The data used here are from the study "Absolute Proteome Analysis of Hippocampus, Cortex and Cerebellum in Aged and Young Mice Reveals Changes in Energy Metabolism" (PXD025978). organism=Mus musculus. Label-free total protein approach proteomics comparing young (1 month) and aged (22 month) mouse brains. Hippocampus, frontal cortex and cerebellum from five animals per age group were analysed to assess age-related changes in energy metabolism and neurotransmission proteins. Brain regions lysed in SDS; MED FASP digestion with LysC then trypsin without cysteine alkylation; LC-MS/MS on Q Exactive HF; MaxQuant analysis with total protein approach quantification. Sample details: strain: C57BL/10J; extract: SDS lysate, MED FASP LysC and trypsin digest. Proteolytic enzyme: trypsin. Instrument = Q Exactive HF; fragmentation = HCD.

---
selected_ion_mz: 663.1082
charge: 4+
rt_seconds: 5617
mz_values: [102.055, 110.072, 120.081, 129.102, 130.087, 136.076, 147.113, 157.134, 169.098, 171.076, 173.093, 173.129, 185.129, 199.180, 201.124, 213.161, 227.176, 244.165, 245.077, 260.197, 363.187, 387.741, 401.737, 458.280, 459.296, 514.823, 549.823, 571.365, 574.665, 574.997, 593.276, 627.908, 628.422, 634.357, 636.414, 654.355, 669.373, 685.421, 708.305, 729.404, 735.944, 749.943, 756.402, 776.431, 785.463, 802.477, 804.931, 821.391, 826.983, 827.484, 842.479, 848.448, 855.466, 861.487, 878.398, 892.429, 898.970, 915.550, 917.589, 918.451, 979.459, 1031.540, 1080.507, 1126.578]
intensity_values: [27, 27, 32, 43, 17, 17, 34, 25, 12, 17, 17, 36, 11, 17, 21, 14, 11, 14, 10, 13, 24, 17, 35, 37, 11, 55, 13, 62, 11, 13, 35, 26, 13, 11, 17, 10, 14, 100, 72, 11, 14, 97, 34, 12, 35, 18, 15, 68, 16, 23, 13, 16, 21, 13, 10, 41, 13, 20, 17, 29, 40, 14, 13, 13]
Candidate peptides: {"ALVRQPHILLLDEATSALDTESEK": "99%"}
Elemental formula: C115H193N31O40 | Mass error: +0.6 ppm | Share of listed intensity explained: 67% | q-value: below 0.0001
Assigned peaks:
  685.421 b12^2+
  749.943 b13^2+
  708.305 y6
  821.391 y7
  571.365 b10^2+
  514.823 b9^2+
  129.102 y1-H2O
  892.429 y8
  979.459 y9
  458.280 b8^2+
  593.276 y5
  401.737 b7^2+
  785.463 b14^2+
  147.113 y1
  102.055 imm(E)
  110.072 imm(H)
  627.908 b11^2+
  157.134 a2
  363.187 y3
  827.484 b15-H2O^2+ isotope
  915.550 b8
  802.477 b7
  173.093 y3-H2O^2+
  199.180 int. IL-CO
  130.087 y1-NH3
  826.983 b15-H2O^2+
  213.161 int. LV
  1080.507 y10
  227.176 int. IL
  185.129 b2
  245.077 int. DE